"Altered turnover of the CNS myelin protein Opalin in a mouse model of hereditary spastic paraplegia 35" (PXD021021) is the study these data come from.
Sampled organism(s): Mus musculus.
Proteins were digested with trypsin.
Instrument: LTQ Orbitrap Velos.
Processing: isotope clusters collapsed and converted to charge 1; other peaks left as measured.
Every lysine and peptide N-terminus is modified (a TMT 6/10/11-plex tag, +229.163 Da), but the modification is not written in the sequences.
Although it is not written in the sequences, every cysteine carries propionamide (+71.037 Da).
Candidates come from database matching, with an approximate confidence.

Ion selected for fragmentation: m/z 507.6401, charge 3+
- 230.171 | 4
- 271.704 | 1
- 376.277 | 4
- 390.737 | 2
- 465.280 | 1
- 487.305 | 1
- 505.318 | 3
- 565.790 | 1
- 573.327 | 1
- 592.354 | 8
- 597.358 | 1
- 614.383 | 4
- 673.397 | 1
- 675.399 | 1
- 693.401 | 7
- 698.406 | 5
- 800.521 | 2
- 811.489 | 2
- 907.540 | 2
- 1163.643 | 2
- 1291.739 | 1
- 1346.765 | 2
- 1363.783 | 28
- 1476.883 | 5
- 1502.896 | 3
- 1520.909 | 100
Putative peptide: LRDTLTSEK
Match confidence: 0.99
PTMs: only the fixed ones; Molecular formula: C60[13C]8H119N15[15N]2O21; Calculated mass: 1519.8976 Da; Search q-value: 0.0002; Organism: Mus musculus
Peak annotations: 230.171 cleaved tag, 376.277 y1+, 465.280 b6++, 487.305 y2-H2O+, 505.318 y2+, 573.327 b8++, 592.354 y3+, 597.358 b3-NH3+, 614.383 b3+, 675.399 y4-H2O+, 693.401 y4+, 698.406 b4-NH3+, 811.489 b5-NH3+, 907.540 y6+, 1520.909 precursor+